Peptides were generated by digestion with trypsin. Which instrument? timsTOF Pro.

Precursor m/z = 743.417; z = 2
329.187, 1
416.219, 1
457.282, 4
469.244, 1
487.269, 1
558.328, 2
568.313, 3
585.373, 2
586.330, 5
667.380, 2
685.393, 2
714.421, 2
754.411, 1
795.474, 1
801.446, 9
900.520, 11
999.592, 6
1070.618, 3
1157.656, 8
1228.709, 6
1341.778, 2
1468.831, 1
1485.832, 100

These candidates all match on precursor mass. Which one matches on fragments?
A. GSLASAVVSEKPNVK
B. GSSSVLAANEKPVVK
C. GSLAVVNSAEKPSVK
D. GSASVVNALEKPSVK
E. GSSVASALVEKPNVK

GSLASAVVSEKPNVK, candidate A.

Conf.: firm
Peak assignments: 329.187 = b4, 416.219 = b5, 457.282 = y4, 469.244 = b6-H2O, 558.328 = a7, 568.313 = b7-H2O, 585.373 = y5, 586.330 = b7, 667.380 = b8-H2O, 685.393 = b8, 714.421 = y6, 754.411 = b9-H2O, 801.446 = y7, 900.520 = y8, 999.592 = y9, 1070.618 = y10, 1157.656 = y11, 1228.709 = y12, 1341.778 = y13, 1485.832 = p